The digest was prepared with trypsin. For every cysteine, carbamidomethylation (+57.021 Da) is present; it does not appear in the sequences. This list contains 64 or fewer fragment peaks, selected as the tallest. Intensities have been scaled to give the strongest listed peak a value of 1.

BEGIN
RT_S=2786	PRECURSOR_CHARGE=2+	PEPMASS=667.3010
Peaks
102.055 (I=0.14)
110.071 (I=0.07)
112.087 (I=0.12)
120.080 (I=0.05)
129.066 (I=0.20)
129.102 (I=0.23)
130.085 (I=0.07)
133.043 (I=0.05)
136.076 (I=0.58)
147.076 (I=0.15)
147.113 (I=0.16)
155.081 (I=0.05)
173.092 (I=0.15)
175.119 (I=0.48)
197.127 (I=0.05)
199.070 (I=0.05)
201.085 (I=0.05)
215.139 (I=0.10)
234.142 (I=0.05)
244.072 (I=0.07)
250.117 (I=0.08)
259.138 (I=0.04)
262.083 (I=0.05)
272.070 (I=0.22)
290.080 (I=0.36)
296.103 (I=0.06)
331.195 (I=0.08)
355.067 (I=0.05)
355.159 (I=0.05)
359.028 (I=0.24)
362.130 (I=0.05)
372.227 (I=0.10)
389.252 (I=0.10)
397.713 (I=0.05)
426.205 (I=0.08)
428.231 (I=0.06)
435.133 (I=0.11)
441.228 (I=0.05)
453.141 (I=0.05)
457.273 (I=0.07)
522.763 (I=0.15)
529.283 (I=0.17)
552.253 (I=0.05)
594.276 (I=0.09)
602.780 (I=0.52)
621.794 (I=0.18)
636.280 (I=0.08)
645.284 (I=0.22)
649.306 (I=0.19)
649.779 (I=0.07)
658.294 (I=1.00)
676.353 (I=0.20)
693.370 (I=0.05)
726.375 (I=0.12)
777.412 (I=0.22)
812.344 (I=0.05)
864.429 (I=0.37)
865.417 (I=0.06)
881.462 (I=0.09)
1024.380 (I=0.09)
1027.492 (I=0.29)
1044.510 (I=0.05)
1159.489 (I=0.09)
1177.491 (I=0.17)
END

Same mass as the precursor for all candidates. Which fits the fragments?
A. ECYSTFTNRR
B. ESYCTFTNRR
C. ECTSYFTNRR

Which one? A, ECYSTFTNRR.

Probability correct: 0.99
Labelled peaks:
102.06 → a1
112.09 → immonium R-NH3
120.08 → immonium F
133.04 → immonium C(cam)
136.08 → immonium Y
175.12 → y1
262.08 → a2
272.07 → b2-H2O
290.08 → b2
397.71 → y6++
428.23 → y3-NH3
435.13 → b3-H2O
441.23 → y7++
453.14 → b3
522.76 → y8++
529.28 → y4-NH3
594.28 → y9-NH3++
602.78 → y9++
658.29 → p-H2O++
676.35 → y5-NH3
693.37 → y5
777.41 → y6-NH3
864.43 → y7-NH3
881.46 → y7
1027.49 → y8-NH3
1044.51 → y8
1159.49 → b9